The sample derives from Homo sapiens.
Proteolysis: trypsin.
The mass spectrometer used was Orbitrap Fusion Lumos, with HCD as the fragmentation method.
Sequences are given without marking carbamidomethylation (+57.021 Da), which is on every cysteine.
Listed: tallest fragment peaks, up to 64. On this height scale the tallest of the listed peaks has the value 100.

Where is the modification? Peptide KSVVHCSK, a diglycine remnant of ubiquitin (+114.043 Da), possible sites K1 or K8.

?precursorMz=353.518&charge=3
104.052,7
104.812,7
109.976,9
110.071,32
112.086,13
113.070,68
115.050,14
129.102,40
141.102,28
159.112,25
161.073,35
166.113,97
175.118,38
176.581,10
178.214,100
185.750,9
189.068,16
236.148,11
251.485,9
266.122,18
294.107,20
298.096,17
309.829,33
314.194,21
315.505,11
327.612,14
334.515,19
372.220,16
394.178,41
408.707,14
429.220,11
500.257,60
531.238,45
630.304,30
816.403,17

Ion evidence (y3 at 394.178, y4 at 531.238 and y5 at 630.304) fits K1, not K8. It is on K1, making the peptide K(gg)SVVHCSK.

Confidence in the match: 98%
Peak assignments: Imm-H = 110.071, y1-H2O = 129.102, y4^2 = 266.122, y3 = 394.178, y7^2 = 408.707, y4 = 531.238, y5 = 630.304, y7 = 816.403